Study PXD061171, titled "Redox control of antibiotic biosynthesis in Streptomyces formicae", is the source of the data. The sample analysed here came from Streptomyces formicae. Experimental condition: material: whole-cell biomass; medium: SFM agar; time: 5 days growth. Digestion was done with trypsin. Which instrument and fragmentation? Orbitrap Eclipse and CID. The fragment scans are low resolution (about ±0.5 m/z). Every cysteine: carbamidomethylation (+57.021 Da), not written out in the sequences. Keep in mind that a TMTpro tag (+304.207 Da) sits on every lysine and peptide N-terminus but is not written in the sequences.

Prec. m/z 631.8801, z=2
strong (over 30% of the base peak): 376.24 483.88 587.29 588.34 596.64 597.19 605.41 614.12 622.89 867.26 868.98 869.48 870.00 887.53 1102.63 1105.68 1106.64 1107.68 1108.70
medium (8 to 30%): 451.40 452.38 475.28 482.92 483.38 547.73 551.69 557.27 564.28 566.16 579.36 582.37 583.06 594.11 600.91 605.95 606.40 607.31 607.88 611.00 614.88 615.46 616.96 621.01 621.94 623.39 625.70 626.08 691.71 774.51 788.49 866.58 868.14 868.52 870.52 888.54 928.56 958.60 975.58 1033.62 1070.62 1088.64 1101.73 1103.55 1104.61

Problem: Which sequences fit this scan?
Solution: AVLWNSLR - almost certain

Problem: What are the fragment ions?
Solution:
y_6 788.49
y_7 887.53
b_1 376.24
b_2 475.28
b_3 588.34
b_4 774.51
b_6 975.58
b_7 1088.64
b_6-NH3 958.60
b_7-H2O 1070.62
parent-H2O++ 622.89